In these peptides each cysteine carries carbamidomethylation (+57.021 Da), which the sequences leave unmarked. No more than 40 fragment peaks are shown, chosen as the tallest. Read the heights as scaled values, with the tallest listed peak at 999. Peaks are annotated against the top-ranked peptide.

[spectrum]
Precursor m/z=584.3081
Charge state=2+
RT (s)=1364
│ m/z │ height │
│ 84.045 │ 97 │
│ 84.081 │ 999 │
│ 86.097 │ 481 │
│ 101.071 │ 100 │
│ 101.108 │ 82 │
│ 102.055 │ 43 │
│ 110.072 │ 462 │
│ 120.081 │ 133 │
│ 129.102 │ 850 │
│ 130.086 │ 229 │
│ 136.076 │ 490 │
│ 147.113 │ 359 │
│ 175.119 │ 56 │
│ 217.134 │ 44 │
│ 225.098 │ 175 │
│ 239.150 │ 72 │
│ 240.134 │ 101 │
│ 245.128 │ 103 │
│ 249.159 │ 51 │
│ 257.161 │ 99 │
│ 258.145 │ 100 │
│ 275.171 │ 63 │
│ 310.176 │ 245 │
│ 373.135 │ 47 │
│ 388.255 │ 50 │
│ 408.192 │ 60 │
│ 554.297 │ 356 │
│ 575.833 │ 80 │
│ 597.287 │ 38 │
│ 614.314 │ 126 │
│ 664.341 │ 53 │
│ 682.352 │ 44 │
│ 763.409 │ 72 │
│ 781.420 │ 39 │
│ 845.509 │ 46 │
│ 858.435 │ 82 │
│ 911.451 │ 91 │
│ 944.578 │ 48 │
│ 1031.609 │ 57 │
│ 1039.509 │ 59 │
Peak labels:
147.113	y1
310.176	y2
554.297	y4
911.451	y7
1039.509	y8
257.161	b2
614.314	b5
858.435	b7
129.102	y1-H2O
130.086	y1-NH3
239.150	b2-H2O
240.134	b2-NH3
597.287	b5-NH3
101.108	a1
217.134	PF-CO internal
245.128	PF internal
373.135	QDE internal
408.192	PFY internal
84.045	imm(E-H2O)
84.081	imm(K-NH3)
86.097	imm(L/I)
101.071	imm(Q)
102.055	imm(E)
120.081	imm(F)
136.076	imm(Y)
Rank 1: KQDEIPFYK
Probability: 99%
Modified residues: none
Chemical formula: C55H82N12O16
Calculated mass: 1166.5972 Da
Error: +3.8 ppm
Matched intensity: 79%
From protein: NADH dehydrogenase (Quinone) (Cthe_0429, A3DCI8)
Location: 132-140
Protein's organism: Acetivibrio thermocellus

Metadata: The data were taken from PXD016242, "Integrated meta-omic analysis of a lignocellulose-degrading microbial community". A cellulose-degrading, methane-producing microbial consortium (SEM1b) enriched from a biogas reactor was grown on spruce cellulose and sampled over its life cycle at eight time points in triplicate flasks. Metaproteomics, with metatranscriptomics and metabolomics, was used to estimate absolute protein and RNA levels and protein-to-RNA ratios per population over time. Experimental condition: organism: SEM1b microbial consortium (Ruminiclostridium thermocellum, Coprothermobacter proteolyticus, Methanothermobacter thermautotrophicus and others); material: cells from culture; medium: spruce cellulose medium; time: 23 h. Proteolytic enzyme: trypsin. How were the spectra acquired? On Q Exactive, using HCD.